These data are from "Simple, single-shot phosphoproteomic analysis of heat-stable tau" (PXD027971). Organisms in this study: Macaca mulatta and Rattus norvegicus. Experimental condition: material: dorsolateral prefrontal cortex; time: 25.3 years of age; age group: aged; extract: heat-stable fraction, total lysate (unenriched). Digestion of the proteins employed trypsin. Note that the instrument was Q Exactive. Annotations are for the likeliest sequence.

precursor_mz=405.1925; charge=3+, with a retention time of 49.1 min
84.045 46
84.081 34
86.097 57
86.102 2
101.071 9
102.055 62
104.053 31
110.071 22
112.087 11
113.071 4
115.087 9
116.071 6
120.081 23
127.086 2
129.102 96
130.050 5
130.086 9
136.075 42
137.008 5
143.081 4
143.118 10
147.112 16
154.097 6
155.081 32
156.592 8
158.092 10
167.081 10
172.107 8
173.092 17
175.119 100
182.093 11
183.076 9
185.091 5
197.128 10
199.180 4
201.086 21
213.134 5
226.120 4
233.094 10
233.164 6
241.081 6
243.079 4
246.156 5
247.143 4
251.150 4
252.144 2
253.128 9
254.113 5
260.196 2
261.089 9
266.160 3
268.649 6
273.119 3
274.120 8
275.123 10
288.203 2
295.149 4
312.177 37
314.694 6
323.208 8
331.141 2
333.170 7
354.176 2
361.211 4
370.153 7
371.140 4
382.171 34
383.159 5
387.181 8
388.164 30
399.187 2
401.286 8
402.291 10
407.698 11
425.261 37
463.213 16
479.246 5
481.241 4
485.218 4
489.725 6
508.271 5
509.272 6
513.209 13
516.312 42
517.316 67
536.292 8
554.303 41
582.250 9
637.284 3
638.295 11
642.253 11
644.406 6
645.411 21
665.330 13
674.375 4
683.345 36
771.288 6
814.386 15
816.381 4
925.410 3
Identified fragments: 84.045: Imm-E-H2O | 86.097: Imm-L/I | 101.071: a1 | 102.055: Imm-E | 104.053: Imm-M | 110.071: Imm-H | 112.087: Imm-R-NH3 | 115.087: int AA-CO | 143.081: int AA | 156.592: y2++ | 158.092: y1-NH3 | 172.107: a2 | 173.092: int AE-CO | 175.119: y1 | 182.093: b2-H2O | 183.076: b2-NH3 | 201.086: int AE | 213.134: y3++ | 233.094: int EM-CO | 243.079: int EM-H2O | 251.150: int LH | 253.128: b3-H2O | 254.113: b3-NH3 | 261.089: int EM | 268.649: y4-H2O++ | 295.149: y2-NH3 | 312.177: y2 | 333.170: y5-H2O++ | 382.171: b4-H2O | 383.159: b4-NH3 | 399.187: prec-H2O+++ | 407.698: y6++ | 425.261: y3 | 463.213: y7-H2O++ | 513.209: b5-H2O | 536.292: y4-H2O | 554.303: y4 | 642.253: b6-H2O | 665.330: y5-H2O | 683.345: y5 | 814.386: y6 | 925.410: y7-H2O
Best match: QAAEMEELHR
Conf.: firm
Modifications: none
Elemental formula: C49H80N16O18S